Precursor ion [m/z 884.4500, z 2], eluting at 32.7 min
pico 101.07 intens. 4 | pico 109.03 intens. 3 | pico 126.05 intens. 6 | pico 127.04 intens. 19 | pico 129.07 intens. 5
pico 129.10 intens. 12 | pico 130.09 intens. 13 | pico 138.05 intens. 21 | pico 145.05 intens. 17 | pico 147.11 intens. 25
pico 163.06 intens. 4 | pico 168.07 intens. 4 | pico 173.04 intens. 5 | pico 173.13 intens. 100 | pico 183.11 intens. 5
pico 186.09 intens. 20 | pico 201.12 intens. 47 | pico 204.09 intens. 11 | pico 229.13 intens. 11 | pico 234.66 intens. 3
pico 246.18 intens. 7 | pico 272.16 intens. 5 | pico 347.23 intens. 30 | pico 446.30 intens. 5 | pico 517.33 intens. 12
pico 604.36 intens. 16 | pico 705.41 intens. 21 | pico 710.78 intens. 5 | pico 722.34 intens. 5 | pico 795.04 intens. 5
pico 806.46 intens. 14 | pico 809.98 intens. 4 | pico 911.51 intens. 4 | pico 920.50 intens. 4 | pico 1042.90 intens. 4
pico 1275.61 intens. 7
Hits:
  [+42.0106]-VAGGAWTYNTTSAVTVK (99%)
Chemical formula: C79H122N20O26 | Calculated mass: 1766.8839 Da | Cleavages seen: 9 of 16 | Species: Homo sapiens | Residues the ladder does not order: V1-Y8
Peak identities:
pico 101.07 intens. 4 (?) | pico 109.03 intens. 3 (?) | pico 126.05 intens. 6 (?) | pico 127.04 intens. 19 (?) | pico 129.07 intens. 5 (?)
pico 129.10 intens. 12 (y1-H2O) | pico 130.09 intens. 13 (y1-NH3) | pico 138.05 intens. 21 (?) | pico 145.05 intens. 17 (?) | pico 147.11 intens. 25 (y1)
pico 163.06 intens. 4 (?) | pico 168.07 intens. 4 (?) | pico 173.04 intens. 5 (?) | pico 173.13 intens. 100 (?) | pico 183.11 intens. 5 (?)
pico 186.09 intens. 20 (int(AGG)) | pico 201.12 intens. 47 (?) | pico 204.09 intens. 11 (?) | pico 229.13 intens. 11 (?) | pico 234.66 intens. 3 (?)
pico 246.18 intens. 7 (y2) | pico 272.16 intens. 5 (?) | pico 347.23 intens. 30 (y3) | pico 446.30 intens. 5 (y4) | pico 517.33 intens. 12 (y5)
pico 604.36 intens. 16 (y6) | pico 705.41 intens. 21 (y7) | pico 710.78 intens. 5 (?) | pico 722.34 intens. 5 (?) | pico 795.04 intens. 5 (?)
pico 806.46 intens. 14 (y8) | pico 809.98 intens. 4 (?) | pico 911.51 intens. 4 (?) | pico 920.50 intens. 4 (y9) | pico 1042.90 intens. 4 (?)
pico 1275.61 intens. 7 (?)

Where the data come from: The material is from Homo sapiens. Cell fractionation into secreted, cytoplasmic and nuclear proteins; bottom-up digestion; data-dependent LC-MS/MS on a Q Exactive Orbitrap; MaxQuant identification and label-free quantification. Recorded for this sample: strain: primary human umbilical vein endothelial cells (HUVEC); material: cells; extract: nuclear protein fraction; treatment: untreated control; method: Q Exactive, data-dependent label-free. Tandem mass spectra were obtained by HCD.